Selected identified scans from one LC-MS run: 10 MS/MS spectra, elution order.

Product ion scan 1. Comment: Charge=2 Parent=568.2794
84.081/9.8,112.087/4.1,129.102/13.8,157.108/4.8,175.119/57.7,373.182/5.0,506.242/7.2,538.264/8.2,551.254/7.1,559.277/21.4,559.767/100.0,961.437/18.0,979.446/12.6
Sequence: RSEKEAMER (very strong)
Peak identities: 84.081 imm. K-NH3, 112.087 imm. R-NH3, 157.108 y1-H2O+, 175.119 y1+, 373.182 b3+, 506.242 y4+, 559.277 parent-H2O++, 559.767 parent-NH3++, 961.437 b8+, 979.446 y8+

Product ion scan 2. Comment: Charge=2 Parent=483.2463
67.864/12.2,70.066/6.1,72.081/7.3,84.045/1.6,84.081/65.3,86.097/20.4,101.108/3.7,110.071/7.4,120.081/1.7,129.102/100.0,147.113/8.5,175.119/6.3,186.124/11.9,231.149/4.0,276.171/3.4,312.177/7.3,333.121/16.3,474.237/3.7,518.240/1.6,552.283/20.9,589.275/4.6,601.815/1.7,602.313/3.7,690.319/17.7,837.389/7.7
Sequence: KFTAGKPGC[Carbamidomethyl] (very strong)
Peak identities: 70.066 imm. P, 84.081 imm. K-NH3, 101.108 a1+, 120.081 imm. F, 276.171 b2+, 333.121 y3+, 474.237 parent-H2O++, 518.240 y5+, 589.275 y6+, 690.319 y7+, 837.389 y8+

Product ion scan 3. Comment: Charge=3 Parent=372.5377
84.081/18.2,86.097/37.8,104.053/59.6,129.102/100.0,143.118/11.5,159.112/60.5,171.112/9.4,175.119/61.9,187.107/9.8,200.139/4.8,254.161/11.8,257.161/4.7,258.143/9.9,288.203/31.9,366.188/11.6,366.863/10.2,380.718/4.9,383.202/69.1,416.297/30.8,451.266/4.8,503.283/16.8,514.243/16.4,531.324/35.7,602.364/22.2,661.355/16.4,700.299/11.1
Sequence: RPEMADKLR (very strong)
Peak identities: 84.081 imm. K-NH3, 86.097 imm. L/I, 104.053 imm. M, 175.119 y1+, 200.139 y3-NH3++, 254.161 b2+, 257.161 y4-H2O++, 288.203 y2+, 366.863 parent-NH3+++, 383.202 b3+, 416.297 y3+, 514.243 b4+, 531.324 y4+, 602.364 y5+, 700.299 b6+

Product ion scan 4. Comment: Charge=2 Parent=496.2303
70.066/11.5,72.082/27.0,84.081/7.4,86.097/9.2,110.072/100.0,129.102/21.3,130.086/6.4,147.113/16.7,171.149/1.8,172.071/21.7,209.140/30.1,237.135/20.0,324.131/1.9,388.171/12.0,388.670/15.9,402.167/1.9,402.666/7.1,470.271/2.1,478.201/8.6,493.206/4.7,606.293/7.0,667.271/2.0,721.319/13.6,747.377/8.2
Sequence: GNVDLAC[Carbamidomethyl]DK (very strong)
Peak identities: 72.082 imm. V, 84.081 imm. K-NH3, 86.097 imm. L/I, 129.102 y1-H2O+, 130.086 y1-NH3+, 147.113 y1+, 172.071 b2+, 493.206 y4+, 606.293 y5+, 721.319 y6+

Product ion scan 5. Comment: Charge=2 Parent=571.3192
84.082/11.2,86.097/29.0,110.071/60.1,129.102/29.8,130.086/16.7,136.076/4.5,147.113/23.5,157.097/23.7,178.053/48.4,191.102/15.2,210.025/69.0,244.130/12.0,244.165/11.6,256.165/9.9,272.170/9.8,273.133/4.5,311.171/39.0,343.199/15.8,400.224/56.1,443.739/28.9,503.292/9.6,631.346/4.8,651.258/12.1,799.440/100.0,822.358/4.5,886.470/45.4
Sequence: VGVSPAQGTVAR (strong)
Peak identities: 129.102 a2+, 157.097 b2+, 244.130 int(GVS), 256.165 b3+, 343.199 b4+, 400.224 y8++, 443.739 y9++, 503.292 y5+, 631.346 y6+, 799.440 y8+, 886.470 y9+

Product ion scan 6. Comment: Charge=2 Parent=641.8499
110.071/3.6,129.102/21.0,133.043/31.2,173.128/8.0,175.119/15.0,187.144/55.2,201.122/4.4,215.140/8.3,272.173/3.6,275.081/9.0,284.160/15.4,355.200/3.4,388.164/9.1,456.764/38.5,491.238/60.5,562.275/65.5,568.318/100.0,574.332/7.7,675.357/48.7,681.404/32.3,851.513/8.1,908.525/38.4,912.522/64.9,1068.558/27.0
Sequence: TLC[Carbamidomethyl]GGLLPAQPR (very strong)
Peak identities: 133.043 imm. C(cam), 175.119 y1+, 187.144 a2+, 215.140 b2+, 272.173 y2+, 275.081 int(C[Carbamidomethyl]GG), 388.164 int(LC[Carbamidomethyl]GG), 568.318 y5+, 681.404 y6+, 851.513 y8+, 908.525 y9+, 1068.558 y10+

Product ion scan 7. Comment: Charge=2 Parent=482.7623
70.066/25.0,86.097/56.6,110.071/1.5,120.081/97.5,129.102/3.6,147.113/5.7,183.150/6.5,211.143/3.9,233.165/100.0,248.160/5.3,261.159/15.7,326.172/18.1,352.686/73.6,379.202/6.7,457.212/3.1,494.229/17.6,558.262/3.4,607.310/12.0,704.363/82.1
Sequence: FLPLDMTK (very strong)
Peak identities: 70.066 imm. P, 86.097 imm. L/I, 120.081 imm. F, 129.102 y1-H2O+, 147.113 y1+, 183.150 int(LP-CO), 211.143 int(LP), 233.165 a2+, 248.160 y2+, 261.159 b2+, 326.172 int(PLD), 352.686 y6++, 379.202 y3+, 457.212 int(PLDM), 494.229 y4+, 558.262 int(PLDMT), 607.310 y5+, 704.363 y6+

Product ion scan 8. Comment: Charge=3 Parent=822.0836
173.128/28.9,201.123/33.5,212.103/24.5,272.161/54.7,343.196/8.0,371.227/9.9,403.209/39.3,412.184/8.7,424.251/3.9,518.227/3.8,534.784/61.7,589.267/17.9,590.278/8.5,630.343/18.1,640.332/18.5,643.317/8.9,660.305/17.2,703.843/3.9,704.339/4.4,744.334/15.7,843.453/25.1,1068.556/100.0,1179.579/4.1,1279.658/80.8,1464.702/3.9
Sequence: TVAVAPENAFGQPNPQNVQVMPR (strong)
Peak identities: 173.128 a2+, 201.123 b2+, 212.103 int(PN), 272.161 b3+, 371.227 b4+, 403.209 y3+, 412.184 int(APEN), 424.251 b5-H2O+, 534.784 y9++, 630.343 y5+, 640.332 y11++, 843.453 y7+, 1068.556 y9+, 1279.658 y11+

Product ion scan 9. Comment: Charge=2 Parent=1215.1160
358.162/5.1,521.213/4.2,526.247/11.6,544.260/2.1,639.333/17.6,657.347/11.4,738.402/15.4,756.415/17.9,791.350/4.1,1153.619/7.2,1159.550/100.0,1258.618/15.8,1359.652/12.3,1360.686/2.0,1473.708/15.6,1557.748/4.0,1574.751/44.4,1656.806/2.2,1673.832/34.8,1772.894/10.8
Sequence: SVLDELVVTNTVPLSAAAQAC[Carbamidomethyl]DR (strong)
Peak identities: 358.162 int(LDE), 521.213 y4+, 526.247 b5-H2O+, 544.260 b5+, 639.333 b6-H2O+, 657.347 b6+, 738.402 b7-H2O+, 756.415 b7+, 791.350 y7+, 1153.619 b11-H2O+, 1159.550 y11+, 1258.618 y12+, 1359.652 y13+, 1473.708 y14+, 1557.748 y15-NH3+, 1574.751 y15+, 1656.806 y16-NH3+, 1673.832 y16+, 1772.894 y17+

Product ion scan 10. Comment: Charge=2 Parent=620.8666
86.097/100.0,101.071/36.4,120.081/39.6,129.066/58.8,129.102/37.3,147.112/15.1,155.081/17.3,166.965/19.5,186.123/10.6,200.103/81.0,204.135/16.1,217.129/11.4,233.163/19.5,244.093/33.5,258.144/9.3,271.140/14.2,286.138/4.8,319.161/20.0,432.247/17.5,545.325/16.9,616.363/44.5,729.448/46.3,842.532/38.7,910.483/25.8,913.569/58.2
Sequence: GAAQALLALLDGK (very strong)
Peak identities: 86.097 imm. L/I, 101.071 a2+, 129.066 b2+, 129.102 y1-H2O+, 147.112 y1+, 186.123 y2-H2O+, 200.103 b3+, 204.135 y2+, 271.140 int(AAQ), 286.138 int(LDG), 319.161 y3+, 432.247 y4+, 545.325 y5+, 616.363 y6+, 729.448 y7+, 842.532 y8+, 913.569 y9+

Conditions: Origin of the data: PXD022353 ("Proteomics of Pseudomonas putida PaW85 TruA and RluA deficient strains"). Derived from Pseudomonas putida KT2440. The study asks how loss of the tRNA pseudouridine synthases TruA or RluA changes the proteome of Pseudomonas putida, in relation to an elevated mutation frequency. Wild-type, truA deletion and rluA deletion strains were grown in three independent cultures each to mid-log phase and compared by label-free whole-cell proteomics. Conditions of this sample: strain: PaW85 (KT2440 isogenic); material: whole cells; genotype: truA deletion; medium: M9 glucose + casamino acids; time: mid-log phase. The proteins were cleaved with trypsin. Spectra from LTQ Orbitrap XL.